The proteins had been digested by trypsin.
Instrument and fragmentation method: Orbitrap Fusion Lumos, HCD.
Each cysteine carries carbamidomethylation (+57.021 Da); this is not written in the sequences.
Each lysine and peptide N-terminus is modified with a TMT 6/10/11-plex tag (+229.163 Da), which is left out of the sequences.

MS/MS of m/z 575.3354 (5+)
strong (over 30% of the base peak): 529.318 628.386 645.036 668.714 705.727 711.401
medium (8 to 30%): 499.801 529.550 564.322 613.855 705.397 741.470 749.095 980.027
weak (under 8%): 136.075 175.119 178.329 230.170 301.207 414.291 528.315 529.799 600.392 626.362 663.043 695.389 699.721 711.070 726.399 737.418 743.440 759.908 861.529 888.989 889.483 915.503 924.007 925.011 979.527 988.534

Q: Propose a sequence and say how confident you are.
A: {"ALDVIQAGKEYVEHTVKER": 0.99}

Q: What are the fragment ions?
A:
  628.386 b4
  529.318 b3
  668.714 y13(3+)
  711.401 y14(3+)
  645.036 y12(3+)
  741.470 b5
  499.801 y6(2+)
  564.322 y7(2+)
  613.855 y8(2+)
  749.095 y15(3+)
  695.389 y9(2+)
  230.170 cleaved tag
  600.392 a4
  175.119 y1
  759.908 y10(2+)
  414.291 b2
  861.529 y5
  136.075 imm(Y)
  301.207 b1

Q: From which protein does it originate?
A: DnaJ homolog subfamily C member 8 (DNAJC8, O75937), residues 119 to 137.

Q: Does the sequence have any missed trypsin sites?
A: Yes, 2: after K9 and K17.

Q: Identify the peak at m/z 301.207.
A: At m/z 301.207 the ion is b1, which denotes the first residue (A), charge 1+.